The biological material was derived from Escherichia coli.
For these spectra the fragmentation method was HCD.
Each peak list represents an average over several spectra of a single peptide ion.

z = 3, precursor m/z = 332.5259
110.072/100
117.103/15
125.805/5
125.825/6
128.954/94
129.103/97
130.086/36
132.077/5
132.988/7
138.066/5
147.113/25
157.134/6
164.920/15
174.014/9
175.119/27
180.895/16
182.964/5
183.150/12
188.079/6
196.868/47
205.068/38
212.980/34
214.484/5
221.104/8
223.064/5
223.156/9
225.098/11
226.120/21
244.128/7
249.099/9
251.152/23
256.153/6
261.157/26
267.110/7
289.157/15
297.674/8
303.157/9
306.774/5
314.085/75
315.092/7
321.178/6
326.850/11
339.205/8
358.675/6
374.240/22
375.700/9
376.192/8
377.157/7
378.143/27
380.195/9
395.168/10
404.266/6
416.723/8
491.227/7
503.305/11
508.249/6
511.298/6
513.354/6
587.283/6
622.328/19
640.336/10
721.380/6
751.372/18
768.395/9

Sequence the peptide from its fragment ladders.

Since the precursor at m/z 332.5259 has charge 3+, its neutral mass is 994.556 Da.

Here is the y series, read from the C-terminus and starting from water plus a proton (19.018):
y1 147.113: +128.095 = K
y2 261.157: +114.044 = N
y3 374.240: +113.083 = L/I
y4 511.298: +137.058 = H
y5 640.336: +129.038 = E
y6 768.395: +128.059 = Q
MH+ - last y ion: 227.17 = maybe K + V; order not shown

Result: [227.17]QEHLNK, incomplete where a mass is shown. Any L could be I.

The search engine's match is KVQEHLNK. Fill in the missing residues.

KV accounts for the 227.17 gap (calc. 227.163).
Calculated mass 994.556 Da; observed 994.556 Da.

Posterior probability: 99%
Ions assigned: 110.072 immonium H, 129.103 y1-H2O, 130.086 y1-NH3, 261.157 y2, 147.113 y1, 374.240 y3, 622.328 b5, 751.372 y6-NH3, 326.850 parent-NH3+++, 395.168 internal QEH, 640.336 y5, 375.700 y6-H2O++, 303.157 b5-NH3++, 380.195 internal EHL, 768.395 y6, 376.192 y6-NH3++, 416.723 b7-NH3++, 339.205 b3-NH3, 377.157 internal QEH-H2O, 244.128 y2-NH3, 508.249 internal QEHL, 511.298 y4, 256.153 y4++